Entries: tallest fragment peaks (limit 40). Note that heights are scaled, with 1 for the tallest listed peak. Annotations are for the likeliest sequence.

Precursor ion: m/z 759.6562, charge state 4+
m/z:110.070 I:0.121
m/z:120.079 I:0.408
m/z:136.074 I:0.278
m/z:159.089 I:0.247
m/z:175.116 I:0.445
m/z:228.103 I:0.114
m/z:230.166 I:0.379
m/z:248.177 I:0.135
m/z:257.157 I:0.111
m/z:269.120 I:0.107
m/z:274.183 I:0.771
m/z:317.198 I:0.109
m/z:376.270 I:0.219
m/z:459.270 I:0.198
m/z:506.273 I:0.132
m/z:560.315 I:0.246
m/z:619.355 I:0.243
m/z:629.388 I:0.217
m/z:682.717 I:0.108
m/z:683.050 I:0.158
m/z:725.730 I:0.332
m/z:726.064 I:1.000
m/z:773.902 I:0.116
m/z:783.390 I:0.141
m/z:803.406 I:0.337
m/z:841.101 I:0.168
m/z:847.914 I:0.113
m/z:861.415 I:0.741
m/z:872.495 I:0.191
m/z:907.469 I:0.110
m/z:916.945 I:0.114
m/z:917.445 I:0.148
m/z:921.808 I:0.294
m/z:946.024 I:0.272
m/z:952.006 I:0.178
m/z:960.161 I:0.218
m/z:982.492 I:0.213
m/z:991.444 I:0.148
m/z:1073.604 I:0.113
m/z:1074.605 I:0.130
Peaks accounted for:
175.116  y(1)
274.183  y(2)
629.388  y(5)
1073.604  y(9)
682.717  y(17)^3
725.730  y(18)^3
317.198  b(1)
459.270  b(3)
560.315  b(4)
861.415  b(6)
257.157  y(2)-NH3
916.945  b(14)-NH3^2
120.079  imm. F
159.089  imm. W
230.166  tag ion
683.050  y(17)^3 iso1
917.445  b(14)-NH3^2 iso1
1074.605  y(9) iso1
Best hit: [TMT6plex]-SAATWDERFSALERLTTLELLEVR 0.90
Molecular formula: C132[13C]4H220N35[15N]O42
Theoretical neutral mass: 3034.6290 Da
Precursor error: -11.0 ppm
Protein: Spectrin beta chain, non-erythrocytic 1 (Sptbn1, Q62261)
Location: 2065-2088
Species: Mus musculus
Precursor neutral mass: 3034.596 Da
Residues whose order the peaks leave open: W5-D6, R8-L15, T16-E19, L20-E22

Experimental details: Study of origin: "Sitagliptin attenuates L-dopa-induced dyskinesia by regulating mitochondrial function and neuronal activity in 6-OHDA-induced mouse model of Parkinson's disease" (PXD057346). Species sampled: Mus musculus. Experimental condition: run type: fraction series; material: striatum; mixed conditions: vehicle + L-dopa and sitagliptin + L-dopa; fraction: fraction 11. Enzymatic digestion was performed using trypsin. Spectra were acquired by HCD fragmentation; the instrument was Orbitrap Exploris 240.